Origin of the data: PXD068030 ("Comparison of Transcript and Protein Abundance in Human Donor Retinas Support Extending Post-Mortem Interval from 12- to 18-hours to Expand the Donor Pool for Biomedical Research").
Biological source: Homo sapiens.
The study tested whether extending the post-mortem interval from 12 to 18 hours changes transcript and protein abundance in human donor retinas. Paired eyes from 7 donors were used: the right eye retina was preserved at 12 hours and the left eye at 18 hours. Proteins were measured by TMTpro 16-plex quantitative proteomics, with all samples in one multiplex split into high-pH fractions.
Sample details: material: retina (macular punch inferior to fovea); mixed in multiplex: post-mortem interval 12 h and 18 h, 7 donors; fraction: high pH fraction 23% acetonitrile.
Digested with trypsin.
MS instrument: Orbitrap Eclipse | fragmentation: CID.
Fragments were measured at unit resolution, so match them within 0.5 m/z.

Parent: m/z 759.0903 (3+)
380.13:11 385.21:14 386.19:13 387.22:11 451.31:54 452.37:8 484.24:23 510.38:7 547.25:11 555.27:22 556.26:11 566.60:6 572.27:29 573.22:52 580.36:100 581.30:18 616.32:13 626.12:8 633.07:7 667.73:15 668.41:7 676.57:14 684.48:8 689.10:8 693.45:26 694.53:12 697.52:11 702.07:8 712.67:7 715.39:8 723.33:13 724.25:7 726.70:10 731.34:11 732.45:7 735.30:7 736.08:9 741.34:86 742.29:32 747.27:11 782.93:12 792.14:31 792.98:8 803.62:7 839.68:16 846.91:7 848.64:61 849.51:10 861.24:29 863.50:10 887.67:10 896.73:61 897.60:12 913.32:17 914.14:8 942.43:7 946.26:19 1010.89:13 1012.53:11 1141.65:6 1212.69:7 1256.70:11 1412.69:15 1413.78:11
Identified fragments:
y1 +K(+304.21)	451.31
y2 +E	580.36
y3 +I	693.45
y5 +GL	863.50
y7++ +GV	510.38
y10++ +LML	689.10
y12++ +TQ	803.62
y13++ +D	861.24
y14++ +A	896.73
y15++ +V	946.26
y16++ +E	1010.89
b4	385.21
b5 +V	484.24
b6 +A	555.27
b10	1012.53
b11++ +M	572.27
b12 +L	1256.70
b14 +GV	1412.69
b15++ +G	735.30
b16++ +L	792.14
b17++ +I	848.64
b18++ +E	913.32
y14-H2O++	887.67
b16-H2O++	782.93
b17-H2O++	839.68
y1 13C	452.37
b6 13C	556.26
y2 13C	581.30
y3 13C	694.53
b14 13C	1413.78
Leading candidate: (+42.01)-AAAEVADTQLMLGVGLIEK(+304.21)
Confidence: 99%
Elemental formula: C94[13C]7H172N22[15N]2O32S; Share of listed intensity explained: 59%; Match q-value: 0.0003; Protein match: DENN domain-containing protein 10 (DENND10, Q8TCE6); Taxon: Homo sapiens; Precursor neutral mass: 2274.249 Da; Order not fixed by the main ion series: A1-A3, T8-Q9, G13-V14